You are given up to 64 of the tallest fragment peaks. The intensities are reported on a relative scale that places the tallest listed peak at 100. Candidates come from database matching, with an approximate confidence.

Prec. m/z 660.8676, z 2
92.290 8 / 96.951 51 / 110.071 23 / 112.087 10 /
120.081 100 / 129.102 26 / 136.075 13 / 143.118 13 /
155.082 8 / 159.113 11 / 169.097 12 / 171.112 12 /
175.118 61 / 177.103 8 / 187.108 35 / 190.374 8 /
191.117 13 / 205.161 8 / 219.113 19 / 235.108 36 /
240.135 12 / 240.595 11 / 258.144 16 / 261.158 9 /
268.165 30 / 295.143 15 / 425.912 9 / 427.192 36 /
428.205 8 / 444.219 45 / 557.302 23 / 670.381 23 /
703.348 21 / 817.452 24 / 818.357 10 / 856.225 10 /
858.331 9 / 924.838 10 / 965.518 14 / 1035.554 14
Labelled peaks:
175.118,y1
444.219,y4
557.302,y5
670.381,y6
817.452,y7
1035.554,y9
187.108,b2
427.192,y4-NH3
169.097,b2-H2O
268.165,b3-H2O
159.113,a2
143.118,internal VA-CO
155.082,internal PG
171.112,internal VA
191.117,internal AF-CO
219.113,internal AF
240.135,internal SVA-H2O
258.144,internal SVA
261.158,internal FL
295.143,internal FF
112.087,Imm-R-NH3
120.081,Imm-F
Best hit: VSVAFFLIPGDR 0.99
Modified residues: none | Chemical formula: C63H97N15O16 | Calculated mass: 1319.7238 Da | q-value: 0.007

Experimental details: The protease used was trypsin. The data were collected using HCD fragmentation.